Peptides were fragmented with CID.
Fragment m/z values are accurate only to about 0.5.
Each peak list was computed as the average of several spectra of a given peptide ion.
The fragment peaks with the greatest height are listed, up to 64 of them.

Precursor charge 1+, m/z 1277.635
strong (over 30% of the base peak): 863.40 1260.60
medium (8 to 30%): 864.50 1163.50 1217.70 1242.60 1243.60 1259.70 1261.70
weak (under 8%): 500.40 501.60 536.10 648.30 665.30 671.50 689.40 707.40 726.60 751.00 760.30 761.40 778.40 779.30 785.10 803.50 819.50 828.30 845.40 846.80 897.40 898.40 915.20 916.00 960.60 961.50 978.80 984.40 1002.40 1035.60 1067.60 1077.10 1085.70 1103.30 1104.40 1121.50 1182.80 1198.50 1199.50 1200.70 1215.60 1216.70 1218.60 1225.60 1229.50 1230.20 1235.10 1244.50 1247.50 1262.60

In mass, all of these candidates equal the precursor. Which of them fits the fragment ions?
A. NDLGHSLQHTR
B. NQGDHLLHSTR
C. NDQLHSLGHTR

B fits best. Tally of matched b and y ions: 3 for A, 11 for B and 3 for C.

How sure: secure
Fragment annotation: 863.40 is y7, 864.50 is y7 iso1, 1163.50 is y10, 1259.70 is precursor-H2O, 1260.60 is precursor-NH3